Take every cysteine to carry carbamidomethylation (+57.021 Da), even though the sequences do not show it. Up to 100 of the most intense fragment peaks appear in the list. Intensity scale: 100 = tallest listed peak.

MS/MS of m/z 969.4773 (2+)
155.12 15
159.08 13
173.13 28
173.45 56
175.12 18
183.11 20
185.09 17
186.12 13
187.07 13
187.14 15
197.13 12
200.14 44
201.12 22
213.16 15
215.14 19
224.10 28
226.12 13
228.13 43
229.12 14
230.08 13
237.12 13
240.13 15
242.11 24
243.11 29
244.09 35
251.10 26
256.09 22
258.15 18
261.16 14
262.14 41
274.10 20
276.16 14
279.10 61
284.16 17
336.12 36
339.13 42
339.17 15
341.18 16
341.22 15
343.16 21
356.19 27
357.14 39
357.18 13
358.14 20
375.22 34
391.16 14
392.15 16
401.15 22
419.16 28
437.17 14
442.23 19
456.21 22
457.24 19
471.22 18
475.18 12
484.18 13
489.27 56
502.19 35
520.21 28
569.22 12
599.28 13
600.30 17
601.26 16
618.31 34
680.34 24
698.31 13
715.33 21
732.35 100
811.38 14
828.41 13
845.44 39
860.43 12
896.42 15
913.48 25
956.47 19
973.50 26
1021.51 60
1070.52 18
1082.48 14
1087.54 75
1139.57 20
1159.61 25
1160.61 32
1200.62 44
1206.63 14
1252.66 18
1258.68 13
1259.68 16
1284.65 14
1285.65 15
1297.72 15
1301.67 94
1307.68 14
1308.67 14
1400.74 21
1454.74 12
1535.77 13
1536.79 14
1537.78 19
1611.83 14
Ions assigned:
m/z 262.14: y2 +DK
m/z 375.22: y3 +L
m/z 489.27: y4 +N
m/z 618.31: y5 +E
m/z 732.35: y6 +N
m/z 845.44: y7 +I
m/z 973.50: y8 +Q
m/z 1087.54: y9 +N
m/z 1200.62: y10 +L
m/z 1301.67: y11 +T
m/z 1400.74: y12 +V
m/z 279.10: b2 +YN[Deamidated]
m/z 336.12: b3 +G
m/z 437.17: b4 +T
m/z 600.30: y5-H2O
m/z 715.33: y6-NH3
m/z 828.41: y7-NH3
m/z 956.47: y8-NH3
m/z 1070.52: y9-NH3
m/z 1284.65: y11-NH3
m/z 419.16: b4-H2O
m/z 520.21: b5-H2O
m/z 251.10: a2
m/z 256.09: internal-N[Deamidated]GT-H2O
m/z 274.10: internal-N[Deamidated]GT
m/z 339.17: internal-INE-H2O
m/z 343.16: internal-NLD
m/z 356.19: internal-LNQ
m/z 357.18: internal-INE
m/z 358.14: internal-NEN
m/z 457.24: internal-TLNQ
m/z 471.22: internal-INEN
m/z 1285.65: y11-NH3 iso1
Match: YN[Deamidated]GTTVTLNQINENLDK, 0.98
Theoretical neutral mass: 1936.9378 Da
Mass error: +1.2 ppm
Share of listed intensity explained: 44%
Bonds covered: 14 of 16
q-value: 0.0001
Measured neutral mass: 1936.940 Da
Order taken from the database: Y1-N2, D16-K17

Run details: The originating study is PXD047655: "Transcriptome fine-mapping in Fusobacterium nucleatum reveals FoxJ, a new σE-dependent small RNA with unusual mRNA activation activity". The origin of the sample is Fusobacterium nucleatum subsp. nucleatum ATCC 23726. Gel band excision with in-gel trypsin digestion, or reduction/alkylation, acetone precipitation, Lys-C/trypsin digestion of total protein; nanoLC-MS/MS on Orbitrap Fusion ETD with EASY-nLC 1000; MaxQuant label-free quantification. Recorded for this sample: strain: ATCC 23726; material: cells; genome: NZ_CP028109.1. Proteolysis was carried out with trypsin. Mass spectrometer Orbitrap Fusion, fragmentation HCD.